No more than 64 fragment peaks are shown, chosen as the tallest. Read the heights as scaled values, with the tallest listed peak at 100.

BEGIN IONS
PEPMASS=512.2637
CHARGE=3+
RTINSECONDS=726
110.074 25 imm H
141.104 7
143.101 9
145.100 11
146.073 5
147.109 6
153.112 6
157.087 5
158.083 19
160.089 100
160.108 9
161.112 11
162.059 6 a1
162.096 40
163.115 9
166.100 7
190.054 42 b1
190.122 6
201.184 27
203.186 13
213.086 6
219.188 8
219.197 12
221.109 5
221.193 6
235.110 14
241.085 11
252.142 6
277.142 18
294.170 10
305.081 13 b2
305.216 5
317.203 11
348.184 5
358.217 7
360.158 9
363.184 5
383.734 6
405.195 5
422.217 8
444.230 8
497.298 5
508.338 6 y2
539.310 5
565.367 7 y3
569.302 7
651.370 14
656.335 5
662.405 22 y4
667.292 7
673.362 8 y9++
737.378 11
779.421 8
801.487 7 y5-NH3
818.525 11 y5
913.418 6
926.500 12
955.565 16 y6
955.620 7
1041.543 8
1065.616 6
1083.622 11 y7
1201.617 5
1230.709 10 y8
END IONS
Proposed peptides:
1. (ac)-M(ox)DFQHRPGGK(itraq8) (very high)
Mods: acetylation on the N-terminus, oxidation on M1 and an iTRAQ 8-plex tag on K10
Chemical formula: C59[13C]7H103N20[15N]O19S
Precursor mass error: +1.8 ppm
Bond coverage: 8 of 9
Protein match: Splicing factor 3A subunit 2 (Sf3a2, Q62203)
Species: Mus musculus
Observed mass: 1533.769 Da
Order not shown by the fragments: G9-K10

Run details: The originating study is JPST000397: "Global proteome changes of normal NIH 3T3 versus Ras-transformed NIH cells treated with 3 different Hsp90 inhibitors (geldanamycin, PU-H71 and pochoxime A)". Sample species: Mus musculus. The peptides result from digestion with trypsin. Which instrument? TripleTOF 5600.